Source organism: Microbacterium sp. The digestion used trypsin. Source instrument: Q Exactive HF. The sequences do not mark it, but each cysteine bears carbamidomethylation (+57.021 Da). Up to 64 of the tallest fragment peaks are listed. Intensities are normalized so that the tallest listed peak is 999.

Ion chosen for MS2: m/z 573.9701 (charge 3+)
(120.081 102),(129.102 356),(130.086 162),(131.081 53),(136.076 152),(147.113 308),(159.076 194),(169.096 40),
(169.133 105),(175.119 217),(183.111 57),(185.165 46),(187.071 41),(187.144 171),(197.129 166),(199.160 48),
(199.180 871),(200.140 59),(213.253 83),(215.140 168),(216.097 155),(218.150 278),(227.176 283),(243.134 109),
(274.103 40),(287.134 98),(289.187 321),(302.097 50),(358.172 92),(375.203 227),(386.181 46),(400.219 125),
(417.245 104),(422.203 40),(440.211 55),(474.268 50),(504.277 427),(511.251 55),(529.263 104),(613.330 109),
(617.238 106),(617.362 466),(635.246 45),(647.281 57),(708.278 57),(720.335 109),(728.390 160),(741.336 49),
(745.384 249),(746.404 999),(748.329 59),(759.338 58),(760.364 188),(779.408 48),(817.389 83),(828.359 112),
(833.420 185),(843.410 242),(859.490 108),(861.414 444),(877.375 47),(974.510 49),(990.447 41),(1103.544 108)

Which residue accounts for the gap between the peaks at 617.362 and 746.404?
Gap of 129.042 observed, consistent with residue mass 129.043 for glutamate (E).

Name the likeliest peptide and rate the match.
1. LLDRDM[Oxidation]TIELSQAAK (99%)

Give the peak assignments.
129.102 y1-H2O
130.086 y1-NH3
147.113 y1
187.144 int(TI-CO)
197.129 int(TI-H2O)
199.180 a2
200.140 y2-H2O
215.140 int(TI)
216.097 int(SQ)
218.150 y2
227.176 b2
243.134 int(IE)
287.134 int(SQA)
289.187 y3
358.172 int(SQAA)
400.219 y4-NH3
417.245 y4
422.203 b7-H2O 2+
504.277 y5
613.330 b5
617.362 y6
728.390 y7-H2O
746.404 y7
760.364 b6
833.420 a7
843.410 b7-H2O
859.490 y8
861.414 b7
1103.544 b9

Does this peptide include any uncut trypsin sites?
Yes: after R4 (1 in all).

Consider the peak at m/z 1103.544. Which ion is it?
The ion observed at m/z 1103.544 is b9. It represents the first 9 residues (LLDRDMTIE), charge 1+.

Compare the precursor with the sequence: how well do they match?
Calc. m/z 573.9697, error +0.7 ppm.

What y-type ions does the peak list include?
y1, y2, y3, y4, y5, y6, y7 and y8.